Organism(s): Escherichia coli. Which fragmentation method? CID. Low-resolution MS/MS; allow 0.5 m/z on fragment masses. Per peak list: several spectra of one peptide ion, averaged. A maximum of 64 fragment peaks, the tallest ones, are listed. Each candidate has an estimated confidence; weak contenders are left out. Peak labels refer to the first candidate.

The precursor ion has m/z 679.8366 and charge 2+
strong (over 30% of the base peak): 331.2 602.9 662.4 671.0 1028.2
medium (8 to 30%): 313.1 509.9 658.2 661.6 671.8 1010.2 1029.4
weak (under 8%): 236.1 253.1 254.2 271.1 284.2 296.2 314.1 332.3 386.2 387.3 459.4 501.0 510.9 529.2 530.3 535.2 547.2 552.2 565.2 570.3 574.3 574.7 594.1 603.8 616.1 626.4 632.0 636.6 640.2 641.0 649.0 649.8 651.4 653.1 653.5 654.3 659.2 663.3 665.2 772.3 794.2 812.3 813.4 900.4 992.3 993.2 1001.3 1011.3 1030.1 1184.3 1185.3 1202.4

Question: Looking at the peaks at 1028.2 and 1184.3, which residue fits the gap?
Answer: The distance between the peaks is 156.1, which fits the residue mass of arginine (R), 156.1.

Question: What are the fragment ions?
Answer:
- 313.1: y(2)-H2O or a(4)
- 331.2: y(2)
- 509.9: y(8)++
- 529.2: y(4)-H2O
- 547.2: y(4)
- 552.2: b(6)-H2O
- 570.3: b(6)
- 574.3: y(9)++
- 602.9: y(10)++
- 658.2: y(5)-H2O
- 665.2: b(7)-H2O
- 671.0: parent-H2O++
- 772.3: y(6)-NH3
- 794.2: b(8)-H2O
- 812.3: b(8)
- 813.4: b(8) isotope
- 900.4: y(7)-NH3
- 1001.3: y(8)-NH3
- 1010.2: b(10)-H2O
- 1028.2: b(10)
- 1184.3: b(11)
- 1185.3: b(11) isotope

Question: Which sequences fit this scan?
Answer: GPGETQLETDRR, probability 99%

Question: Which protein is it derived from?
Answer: GTPase HflX (hflX, P25519), residues 154 to 165.

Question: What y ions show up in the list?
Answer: y2, y4, y8, y9 and y10.

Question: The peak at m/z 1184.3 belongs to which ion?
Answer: The ion b(11) accounts for m/z 1184.3: the first 11 residues (GPGETQLETDR), charge 1+.

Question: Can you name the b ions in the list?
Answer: b6, b8, b10 and b11.